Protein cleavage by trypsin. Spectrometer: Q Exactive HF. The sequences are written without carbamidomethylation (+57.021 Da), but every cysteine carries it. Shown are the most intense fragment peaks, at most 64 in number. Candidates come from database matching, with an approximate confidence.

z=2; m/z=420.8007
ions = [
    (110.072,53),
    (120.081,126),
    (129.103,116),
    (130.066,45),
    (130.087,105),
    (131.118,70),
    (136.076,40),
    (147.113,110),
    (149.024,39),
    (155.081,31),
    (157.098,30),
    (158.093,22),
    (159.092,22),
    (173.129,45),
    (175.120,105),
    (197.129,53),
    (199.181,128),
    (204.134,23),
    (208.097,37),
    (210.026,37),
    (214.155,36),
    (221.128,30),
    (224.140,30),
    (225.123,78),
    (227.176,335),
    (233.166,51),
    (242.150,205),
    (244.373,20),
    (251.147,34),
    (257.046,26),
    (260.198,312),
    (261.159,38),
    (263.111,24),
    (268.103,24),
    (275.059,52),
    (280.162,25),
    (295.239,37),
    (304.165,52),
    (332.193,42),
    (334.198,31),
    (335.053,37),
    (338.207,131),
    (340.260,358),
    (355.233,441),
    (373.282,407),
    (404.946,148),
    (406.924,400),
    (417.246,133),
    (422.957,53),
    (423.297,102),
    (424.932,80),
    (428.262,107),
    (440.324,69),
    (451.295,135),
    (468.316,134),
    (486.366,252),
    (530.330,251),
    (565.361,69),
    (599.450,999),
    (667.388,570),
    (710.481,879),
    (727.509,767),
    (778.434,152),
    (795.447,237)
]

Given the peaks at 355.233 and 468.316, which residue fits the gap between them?
The gap is 113.083, which matches leucine or isoleucine (L/I), residue mass 113.084.

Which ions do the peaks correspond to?
y5: 599.450
y6-NH3: 710.481
y6: 727.509
b3: 355.233
y3: 373.282
internal LLL: 340.260
internal LL: 227.176
y2: 260.198
y4: 486.366
b2: 242.150
b4-NH3: 451.295
b4: 468.316
b3-NH3: 338.207
internal LL-CO: 199.181
y1-H2O: 129.103
y1: 147.113
y1-NH3: 130.087
b2-NH3: 225.123
a4: 440.324
a2: 214.155
b2-H2O: 224.140

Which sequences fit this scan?
IQLLLLK
Probability: 0.90
Alternative assignments: LQLLLLK [0.05]
Looks chimeric with: TTFIQHLLER, charge 3, m/z 419.90; its peaks: y1 175.120, y2 304.165, y3 417.246, y4 530.330, y5 667.388, y6 795.447